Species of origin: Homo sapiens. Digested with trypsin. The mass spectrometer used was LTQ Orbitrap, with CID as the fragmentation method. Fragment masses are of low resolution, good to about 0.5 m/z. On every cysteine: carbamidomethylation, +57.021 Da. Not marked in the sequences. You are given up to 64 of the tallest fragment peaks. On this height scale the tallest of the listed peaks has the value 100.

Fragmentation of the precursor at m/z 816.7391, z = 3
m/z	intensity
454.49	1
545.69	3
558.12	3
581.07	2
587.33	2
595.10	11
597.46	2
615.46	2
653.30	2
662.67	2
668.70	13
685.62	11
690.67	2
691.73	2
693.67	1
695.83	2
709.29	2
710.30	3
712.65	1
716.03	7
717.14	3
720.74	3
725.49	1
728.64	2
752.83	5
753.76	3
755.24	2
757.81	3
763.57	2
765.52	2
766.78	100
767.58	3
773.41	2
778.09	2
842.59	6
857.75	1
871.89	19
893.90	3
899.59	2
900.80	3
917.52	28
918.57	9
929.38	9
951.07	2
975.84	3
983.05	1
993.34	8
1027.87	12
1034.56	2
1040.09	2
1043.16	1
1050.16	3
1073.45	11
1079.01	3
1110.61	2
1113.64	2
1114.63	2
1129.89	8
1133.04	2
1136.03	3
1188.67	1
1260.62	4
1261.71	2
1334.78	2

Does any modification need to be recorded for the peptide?
No reportable modification.

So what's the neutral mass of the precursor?
That works out to 2447.195 Da: (m/z − 1.00728) × 3.

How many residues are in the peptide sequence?
Number of residues: 22.

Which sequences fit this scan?
KSLGLPENHIVFPVPIDQCIDG [firm]

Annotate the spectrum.
595.10 = b(11) 2+ | 668.70 = b(12) 2+ | 766.78 = b(14) 2+ | 871.89 = b(16) 2+ | 917.52 = y(8) | 918.57 = y(8) M+1 | 929.38 = b(17) 2+ | 993.34 = b(18) 2+ | 1073.45 = b(19) 2+ | 1113.64 = y(10) | 1114.63 = y(10) M+1 | 1129.89 = b(20) 2+ | 1260.62 = y(11) | 1261.71 = y(11) M+1

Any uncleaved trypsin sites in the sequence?
1 found, after K1.

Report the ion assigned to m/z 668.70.
The ion b(12) 2+ gives the peak at m/z 668.70; it corresponds to the first 12 residues (KSLGLPENHIVF), charge 2+.